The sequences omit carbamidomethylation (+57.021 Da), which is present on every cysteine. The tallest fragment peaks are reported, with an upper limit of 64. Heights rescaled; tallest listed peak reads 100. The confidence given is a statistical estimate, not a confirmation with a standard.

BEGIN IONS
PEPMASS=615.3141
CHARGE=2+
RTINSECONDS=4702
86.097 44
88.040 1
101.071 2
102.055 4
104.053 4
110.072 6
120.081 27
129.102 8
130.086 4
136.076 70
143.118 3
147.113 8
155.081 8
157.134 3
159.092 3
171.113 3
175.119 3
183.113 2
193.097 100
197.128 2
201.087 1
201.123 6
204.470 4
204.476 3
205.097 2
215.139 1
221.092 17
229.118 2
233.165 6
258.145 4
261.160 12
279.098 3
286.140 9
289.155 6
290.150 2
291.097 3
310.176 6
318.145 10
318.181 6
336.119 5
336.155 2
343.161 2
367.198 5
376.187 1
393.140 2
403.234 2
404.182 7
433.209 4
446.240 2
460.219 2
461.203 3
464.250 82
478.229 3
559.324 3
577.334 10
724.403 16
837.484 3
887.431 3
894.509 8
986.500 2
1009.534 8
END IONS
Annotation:
86.097,imm. L/I
88.040,imm. D
120.081,imm. F
129.102,y1-18
130.086,y1-17
136.076,imm. Y
143.118,int(GL-28)
147.113,y1
155.081,int(PG)
171.113,int(GL)
193.097,a2
221.092,b2
233.165,int(LF-28)
261.160,int(LF)
279.098,int(YD)
286.140,int(DGL)
310.176,y2
318.145,int(PGY)
318.181,int(GLF)
336.119,b3
367.198,y3
393.140,b4
433.209,int(DGLF)
446.240,y4-18
464.250,y4
577.334,y5
724.403,y6
837.484,y7
894.509,y8
1009.534,y9
Possible identities:
#1 GYDGLFLPGYK (99%)
Modified residues: none; Molecular formula: C60H84N12O16; Monoisotopic mass: 1228.6128 Da; Matched intensity: 84%; Cleavages seen: 9 of 10; Observed mass: 1228.614 Da

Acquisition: Proteolysis was carried out with trypsin. Measurements were performed with Q Exactive as the instrument.